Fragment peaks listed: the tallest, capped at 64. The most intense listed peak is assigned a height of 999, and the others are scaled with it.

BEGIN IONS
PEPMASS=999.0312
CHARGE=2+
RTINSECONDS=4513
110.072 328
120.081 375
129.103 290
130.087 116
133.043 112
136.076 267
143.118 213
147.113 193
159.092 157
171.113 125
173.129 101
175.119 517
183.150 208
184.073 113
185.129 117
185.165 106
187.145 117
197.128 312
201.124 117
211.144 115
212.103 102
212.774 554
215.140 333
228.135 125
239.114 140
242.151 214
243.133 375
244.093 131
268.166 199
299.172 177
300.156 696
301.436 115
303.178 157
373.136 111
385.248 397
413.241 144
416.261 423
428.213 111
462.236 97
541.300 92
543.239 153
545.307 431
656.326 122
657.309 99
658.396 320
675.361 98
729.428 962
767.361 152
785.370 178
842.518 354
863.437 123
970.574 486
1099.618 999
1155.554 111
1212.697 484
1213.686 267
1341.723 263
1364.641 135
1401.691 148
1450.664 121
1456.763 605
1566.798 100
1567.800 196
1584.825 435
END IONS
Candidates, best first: {"LEGIQDEIEQIALELQR": "high, 99%"}
PTMs: none | Theoretical neutral mass: 1996.0477 Da | Bonds covered: 15 of 16 | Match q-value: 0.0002 | Protein match: Rapunzel 5 (rpz5, A8KB57) | Position in protein: 73-89 | Measured neutral mass: 1996.048 Da
Annotated peaks: 1099.618: y9; 729.428: y6; 300.156: b3; 1456.763: y12; 175.119: y1; 970.574: y8; 1212.697: y10; 1584.825: y13; 545.307: y4; 416.261: y3; 385.248: a4; 243.133: b2; 842.518: y7; 215.140: a2; 658.396: y5; 242.151: IQ internal; 143.118: GI-CO internal; 1567.800: y13-NH3; 785.370: b7; 299.172: GIQ internal; 303.178: y2; 767.361: b7-H2O; 413.241: b4; 244.093: QD internal; 171.113: GI internal; 656.326: b6; 185.129: IA internal; 428.213: EGIQ internal; 373.136: QDE internal; 1155.554: b10; 541.300: b5

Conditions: Organism of origin: Danio rerio. Sample conditions: material: gastrointestinal tract. The sample was digested using trypsin. Peptides were fragmented with HCD and the spectra were recorded on Q Exactive HF.